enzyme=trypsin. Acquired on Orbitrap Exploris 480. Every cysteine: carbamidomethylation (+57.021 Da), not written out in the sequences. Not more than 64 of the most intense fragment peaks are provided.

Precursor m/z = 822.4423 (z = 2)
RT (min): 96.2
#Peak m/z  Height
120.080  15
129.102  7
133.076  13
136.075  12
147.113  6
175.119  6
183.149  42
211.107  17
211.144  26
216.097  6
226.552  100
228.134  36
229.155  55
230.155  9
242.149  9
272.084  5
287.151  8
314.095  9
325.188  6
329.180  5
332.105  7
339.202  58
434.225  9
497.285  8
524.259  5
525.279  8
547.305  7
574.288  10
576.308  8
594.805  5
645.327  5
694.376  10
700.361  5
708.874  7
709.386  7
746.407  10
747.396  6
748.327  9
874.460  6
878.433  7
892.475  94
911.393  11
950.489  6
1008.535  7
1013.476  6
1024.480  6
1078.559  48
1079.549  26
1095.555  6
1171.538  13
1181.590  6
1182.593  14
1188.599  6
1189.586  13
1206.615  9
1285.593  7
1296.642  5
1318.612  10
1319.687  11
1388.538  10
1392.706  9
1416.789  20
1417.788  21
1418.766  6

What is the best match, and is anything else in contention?
VQPLQWPTFLDATK
ID confidence: 0.99

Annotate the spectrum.
y1 147.113
y4 434.225
y5 547.305
y6 694.376
y8 892.475
y9 1078.559
y10 1206.615
y11 1319.687
y12++ 708.874
b2 228.134
b3 325.188
y1-H2O 129.102
y8-H2O 874.460
y10-H2O 1188.599
y10-NH3 1189.586
y10-H2O++ 594.805
y12-NH3++ 700.361
b2-NH3 211.107
b9-H2O 1079.549
internal QPL 339.202
internal PLQW 525.279
internal PTFLD 574.288
internal PTFLDA 645.327
imm F 120.080

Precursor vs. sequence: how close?
m/z (calc) = 822.4432; error = -1.1 ppm.